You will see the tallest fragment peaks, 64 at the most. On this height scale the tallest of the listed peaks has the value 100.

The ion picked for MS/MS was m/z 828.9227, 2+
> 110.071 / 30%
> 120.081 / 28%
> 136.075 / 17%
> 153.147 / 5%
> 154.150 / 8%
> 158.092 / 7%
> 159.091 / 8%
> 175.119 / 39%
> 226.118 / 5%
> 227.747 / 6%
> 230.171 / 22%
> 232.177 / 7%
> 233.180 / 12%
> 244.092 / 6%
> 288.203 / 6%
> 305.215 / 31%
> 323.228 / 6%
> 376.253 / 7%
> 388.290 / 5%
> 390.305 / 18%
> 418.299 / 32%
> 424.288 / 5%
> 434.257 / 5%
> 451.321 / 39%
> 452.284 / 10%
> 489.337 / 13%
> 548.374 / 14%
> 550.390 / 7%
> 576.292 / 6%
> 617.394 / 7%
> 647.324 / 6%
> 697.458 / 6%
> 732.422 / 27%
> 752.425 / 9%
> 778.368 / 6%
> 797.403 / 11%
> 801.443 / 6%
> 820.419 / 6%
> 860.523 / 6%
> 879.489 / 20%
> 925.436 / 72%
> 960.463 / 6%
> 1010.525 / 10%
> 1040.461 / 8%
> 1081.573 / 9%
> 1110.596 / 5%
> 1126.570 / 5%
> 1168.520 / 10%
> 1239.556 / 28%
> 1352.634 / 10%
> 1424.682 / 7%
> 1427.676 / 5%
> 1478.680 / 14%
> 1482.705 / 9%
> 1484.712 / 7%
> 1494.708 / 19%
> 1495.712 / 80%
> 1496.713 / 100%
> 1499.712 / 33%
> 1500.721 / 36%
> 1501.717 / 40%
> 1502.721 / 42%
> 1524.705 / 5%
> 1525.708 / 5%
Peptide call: (+304.21)-LAQDFMAQC(+57.02)LR
Match probability: 90%
Modified residues: a TMTpro tag on the N-terminus and carbamidomethylation on C9 | Precursor mass error: -8.4 ppm | Bonds covered: 9 of 10 | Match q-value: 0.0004 | Precursor neutral mass: 1655.831 Da | Stretches of unproven order: Q8-C9
Identified fragments:
175.119  y1+
288.203  y2+
576.292  y4+
647.324  y5+
778.368  y6+
925.436  y7+
1040.461  y8+
1168.520  y9+
1239.556  y10+
418.299  b1+
489.337  b2+
617.394  b3+
732.422  b4+
879.489  b5+
1010.525  b6+
1081.573  b7+
158.092  y1-NH3+
1352.634  b9-NH3+
390.305  a1+
820.419  parent-NH3++
120.081  imm. F
305.215  cleaved tag

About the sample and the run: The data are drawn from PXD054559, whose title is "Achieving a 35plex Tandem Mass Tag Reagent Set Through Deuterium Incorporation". Sample organism: Homo sapiens. Sample details: material: cells. Enzymatic digestion was performed using trypsin. Ions fragmented via HCD.